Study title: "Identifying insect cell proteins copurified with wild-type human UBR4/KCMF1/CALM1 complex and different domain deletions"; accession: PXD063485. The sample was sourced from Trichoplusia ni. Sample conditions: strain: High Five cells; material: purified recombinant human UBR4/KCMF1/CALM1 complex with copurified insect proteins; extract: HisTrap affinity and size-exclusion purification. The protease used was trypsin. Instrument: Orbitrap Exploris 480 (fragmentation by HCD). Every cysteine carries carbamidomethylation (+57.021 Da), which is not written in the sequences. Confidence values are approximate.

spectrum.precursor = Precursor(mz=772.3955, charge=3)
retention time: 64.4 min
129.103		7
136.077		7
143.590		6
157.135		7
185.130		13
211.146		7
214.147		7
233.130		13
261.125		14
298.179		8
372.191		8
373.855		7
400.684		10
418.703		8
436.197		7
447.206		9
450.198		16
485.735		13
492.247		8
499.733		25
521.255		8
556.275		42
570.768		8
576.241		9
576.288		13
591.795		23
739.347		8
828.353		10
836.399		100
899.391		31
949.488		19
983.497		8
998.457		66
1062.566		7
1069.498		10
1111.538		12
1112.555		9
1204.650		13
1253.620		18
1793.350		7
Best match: AGAPAHCYAVLAALLPYWENK (99%)
Modified residues: only the fixed ones; Formula: C108H159N27O28S; Monoisotopic mass: 2314.1569 Da; Mass error: +3.4 ppm; Bond coverage: 10 of 20; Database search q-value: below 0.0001; From protein: Protein purity of essence (LOC113494523, A0A7E5VK81)
Fragment assignments:
- 576.288: y4+
- 739.347: y5+ +Y
- 836.399: y6+ +P
- 418.703: y6++
- 949.488: y7+ +L
- 1062.566: y8+ +L
- 1204.650: y10+ +AA
- 828.353: b8+
- 899.391: b9+ +A
- 450.198: b9++
- 998.457: b10+ +V
- 499.733: b10++
- 1111.538: b11+ +L
- 556.275: b11++
- 591.795: b12++ +A
- 1253.620: b13+ +A
- 129.103: y1-H2O+
- 372.191: y3-H2O+
- 157.135: int. LA-CO
- 185.130: int. LA
- 211.146: int. LP
- 233.130: int. PY-CO
- 261.125: int. PY
- 447.206: int. PYW
- 136.077: imm. Y